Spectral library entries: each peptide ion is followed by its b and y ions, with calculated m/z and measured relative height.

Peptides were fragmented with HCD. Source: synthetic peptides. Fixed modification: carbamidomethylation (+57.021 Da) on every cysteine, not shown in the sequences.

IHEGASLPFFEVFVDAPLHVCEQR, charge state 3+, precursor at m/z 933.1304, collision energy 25
mz 175.119; int 53; assignment y1 | mz 251.150; int 1000; assignment b2 | mz 303.178; int 112; assignment y2 | mz 380.193; int 461; assignment b3 | mz 414.693; int 63; assignment y6 2+ | mz 432.220; int 25; assignment y3
mz 437.214; int 63; assignment b4 | mz 508.251; int 223; assignment b5 | mz 519.761; int 182; assignment y8 2+ | mz 550.282; int 24; assignment b10 2+ | mz 555.280; int 298; assignment y9 2+ | mz 592.251; int 104; assignment y4
mz 595.283; int 134; assignment b6 | mz 612.793; int 42; assignment y10 2+ | mz 614.803; int 112; assignment b11 2+ | mz 662.327; int 51; assignment y11 2+ | mz 664.338; int 88; assignment b12 2+ | mz 708.367; int 283; assignment b7
mz 735.862; int 59; assignment y12 2+ | mz 737.872; int 46; assignment b13 2+ | mz 785.396; int 26; assignment y13 2+ | mz 787.406; int 15; assignment b14 2+ | mz 805.420; int 10; assignment b8 | mz 828.378; int 74; assignment y6
mz 844.920; int 33; assignment b15 2+ | mz 849.917; int 23; assignment y14 2+ | mz 880.438; int 27; assignment b16 2+ | mz 941.462; int 28; assignment y7 | mz 952.489; int 42; assignment b9 | mz 985.507; int 18; assignment b18 2+
mz 1038.515; int 271; assignment y8 | mz 1045.512; int 306; assignment y17 2+ | mz 1099.557; int 14; assignment b10 | mz 1102.054; int 32; assignment y18 2+ | mz 1103.570; int 41; assignment b20 2+ | mz 1109.552; int 99; assignment y9
mz 1209.599; int 130; assignment y21 2+ | mz 1224.579; int 133; assignment y10 | mz 1228.600; int 54; assignment b11 | mz 1274.120; int 186; assignment y22 2+ | mz 1323.647; int 72; assignment y11 | mz 1327.668; int 39; assignment b12
mz 1470.716; int 68; assignment y12 | mz 1474.737; int 17; assignment b13 | mz 1569.784; int 21; assignment y13 | mz 1688.832; int 22; assignment b15 | mz 1698.827; int 15; assignment y14

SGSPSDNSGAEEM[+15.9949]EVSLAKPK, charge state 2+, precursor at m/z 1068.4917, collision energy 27
mz 244.166; int 315; assignment y2 | mz 372.261; int 115; assignment y3 | mz 643.414; int 162; assignment y6 | mz 803.393; int 94; assignment y15 2+ | mz 860.338; int 70; assignment b10 | mz 952.949; int 1000; assignment y18 2+
mz 996.465; int 160; assignment y19 2+ | mz 1147.603; int 74; assignment y10 | mz 1276.645; int 92; assignment y11 | mz 1404.704; int 125; assignment y13 | mz 1491.736; int 97; assignment y14 | mz 1605.779; int 85; assignment y15
mz 1892.818; int 94; assignment b19

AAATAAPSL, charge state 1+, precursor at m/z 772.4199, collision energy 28
mz 143.081; int 15; assignment b2 | mz 214.119; int 75; assignment b3 | mz 219.134; int 46; assignment y2 | mz 315.166; int 168; assignment b4 | mz 316.187; int 1000; assignment y3 | mz 386.203; int 627; assignment b5
mz 387.224; int 307; assignment y4 | mz 457.241; int 512; assignment b6 | mz 458.261; int 21; assignment y5 | mz 554.293; int 27; assignment b7 | mz 559.309; int 22; assignment y6 | mz 630.346; int 11; assignment y7
mz 641.325; int 14; assignment b8

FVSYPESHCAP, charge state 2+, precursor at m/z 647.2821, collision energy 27
mz 116.071; int 267; assignment y1 | mz 187.108; int 34; assignment y2 | mz 247.144; int 650; assignment b2 | mz 334.176; int 296; assignment b3 | mz 347.138; int 19; assignment y3 | mz 399.166; int 168; assignment y7 2+
mz 480.698; int 23; assignment y8 2+ | mz 484.197; int 49; assignment y4 | mz 497.239; int 25; assignment b4 | mz 554.232; int 28; assignment b9 2+ | mz 571.229; int 80; assignment y5 | mz 589.750; int 30; assignment b10 2+
mz 700.272; int 31; assignment y6 | mz 797.325; int 1000; assignment y7 | mz 960.388; int 160; assignment y8 | mz 1047.420; int 865; assignment y9 | mz 1107.456; int 38; assignment b9 | mz 1146.488; int 47; assignment y10
mz 1178.494; int 194; assignment b10

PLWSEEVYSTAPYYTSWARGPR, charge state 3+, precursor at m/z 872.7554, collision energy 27
mz 175.119; int 92; assignment y1 | mz 211.144; int 581; assignment b2 | mz 272.172; int 107; assignment y2 | mz 329.193; int 45; assignment y3 | mz 397.223; int 249; assignment b3 | mz 484.255; int 181; assignment b4
mz 613.298; int 119; assignment b5 | mz 677.339; int 134; assignment y11 2+ | mz 712.857; int 105; assignment y12 2+ | mz 742.341; int 165; assignment b6 | mz 763.381; int 185; assignment y13 2+ | mz 806.897; int 461; assignment y14 2+
mz 841.409; int 176; assignment b7 | mz 888.429; int 964; assignment y15 2+ | mz 937.963; int 420; assignment y16 2+ | mz 1002.484; int 562; assignment y17 2+ | mz 1067.005; int 273; assignment y18 2+ | mz 1110.521; int 819; assignment y19 2+
mz 1203.561; int 1000; assignment y20 2+ | mz 1260.103; int 122; assignment y21 2+